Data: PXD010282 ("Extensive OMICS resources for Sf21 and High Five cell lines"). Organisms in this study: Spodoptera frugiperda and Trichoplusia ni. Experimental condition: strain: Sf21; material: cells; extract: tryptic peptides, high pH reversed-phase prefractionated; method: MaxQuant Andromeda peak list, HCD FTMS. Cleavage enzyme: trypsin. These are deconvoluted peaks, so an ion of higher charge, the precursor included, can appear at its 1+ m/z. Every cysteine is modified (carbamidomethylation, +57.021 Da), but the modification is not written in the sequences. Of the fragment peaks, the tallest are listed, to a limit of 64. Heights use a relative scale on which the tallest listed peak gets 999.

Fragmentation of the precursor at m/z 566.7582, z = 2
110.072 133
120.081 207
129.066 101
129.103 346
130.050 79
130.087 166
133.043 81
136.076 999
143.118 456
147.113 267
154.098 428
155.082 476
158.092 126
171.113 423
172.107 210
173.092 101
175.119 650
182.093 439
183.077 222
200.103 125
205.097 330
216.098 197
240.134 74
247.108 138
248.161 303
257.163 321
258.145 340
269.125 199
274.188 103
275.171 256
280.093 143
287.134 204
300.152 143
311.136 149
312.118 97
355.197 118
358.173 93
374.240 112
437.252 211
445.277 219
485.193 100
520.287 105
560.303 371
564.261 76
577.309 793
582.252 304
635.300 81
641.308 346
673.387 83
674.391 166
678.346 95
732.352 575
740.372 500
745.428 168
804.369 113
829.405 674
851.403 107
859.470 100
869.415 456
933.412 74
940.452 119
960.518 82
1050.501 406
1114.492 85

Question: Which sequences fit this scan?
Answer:
- QAEYGM[Oxidation]YVR, secure, 99%

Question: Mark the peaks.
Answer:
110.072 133 ?
120.081 207 ?
129.066 101 ?
129.103 346 ?
130.050 79 ?
130.087 166 ?
133.043 81 ?
136.076 999 immonium Y
143.118 456 ?
147.113 267 ?
154.098 428 ?
155.082 476 ?
158.092 126 y1-NH3
171.113 423 ?
172.107 210 a2
173.092 101 ?
175.119 650 y1
182.093 439 b2-H2O
183.077 222 b2-NH3
200.103 125 b2
205.097 330 ?
216.098 197 ?
240.134 74 ?
247.108 138 ?
248.161 303 ?
257.163 321 y2-NH3
258.145 340 ?
269.125 199 ?
274.188 103 y2
275.171 256 ?
280.093 143 ?
287.134 204 ?
300.152 143 ?
311.136 149 b3-H2O
312.118 97 b3-NH3
355.197 118 ?
358.173 93 ?
374.240 112 ?
437.252 211 y3
445.277 219 ?
485.193 100 ?
520.287 105 y4-CH4SO
560.303 371 ?
564.261 76 ?
577.309 793 y5-CH4SO
582.252 304 ?
635.300 81 ?
641.308 346 y5
673.387 83 ?
674.391 166 ?
678.346 95 ?
732.352 575 ?
740.372 500 y6-CH4SO
745.428 168 ?
804.369 113 y6
829.405 674 ?
851.403 107 ?
859.470 100 ?
869.415 456 y7-CH4SO
933.412 74 y7
940.452 119 y8-CH4SO
960.518 82 ?
1050.501 406 ?
1114.492 85 ?

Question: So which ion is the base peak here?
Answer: At m/z 136.076: immonium Y, corresponding to the immonium ion of tyrosine.

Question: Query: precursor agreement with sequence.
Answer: The mass error is 0.0 ppm, as the calculated m/z is 566.7582.